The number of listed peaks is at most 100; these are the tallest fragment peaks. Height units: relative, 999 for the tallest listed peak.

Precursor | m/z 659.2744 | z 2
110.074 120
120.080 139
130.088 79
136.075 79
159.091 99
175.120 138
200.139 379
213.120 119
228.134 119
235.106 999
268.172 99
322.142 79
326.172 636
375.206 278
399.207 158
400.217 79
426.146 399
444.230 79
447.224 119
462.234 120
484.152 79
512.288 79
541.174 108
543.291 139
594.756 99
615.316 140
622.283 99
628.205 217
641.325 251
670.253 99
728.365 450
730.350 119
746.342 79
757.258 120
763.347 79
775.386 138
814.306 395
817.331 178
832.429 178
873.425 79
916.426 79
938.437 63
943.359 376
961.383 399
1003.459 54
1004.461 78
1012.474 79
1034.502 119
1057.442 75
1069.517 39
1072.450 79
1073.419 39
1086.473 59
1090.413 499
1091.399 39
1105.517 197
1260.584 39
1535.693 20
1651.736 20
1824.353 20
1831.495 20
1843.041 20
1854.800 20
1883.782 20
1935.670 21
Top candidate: NLFSVSDC[+305.0682]K [0.60]; alternatively other [0.40]
Measured neutral mass: 1316.534 Da
Fragment ions:
m/z 1090.413: y7
m/z 200.139: a2
m/z 943.359: y6
m/z 375.206: b3
m/z 120.080: imm F
m/z 543.291: b5-H2O
m/z 757.258: y4
m/z 462.234: b4
m/z 228.134: b2
m/z 130.088: y1-NH3
m/z 444.230: b4-H2O
m/z 746.342: b7-NH3
m/z 763.347: b7

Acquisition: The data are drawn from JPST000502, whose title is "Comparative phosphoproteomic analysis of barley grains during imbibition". Recorded for this sample: organism: Hordeum vulgare; strain: Golden Promise; material: embryo; extract: phosphopeptide enrichment (HAMMOC, titania). The digestion used trypsin. Run on TripleTOF 5600.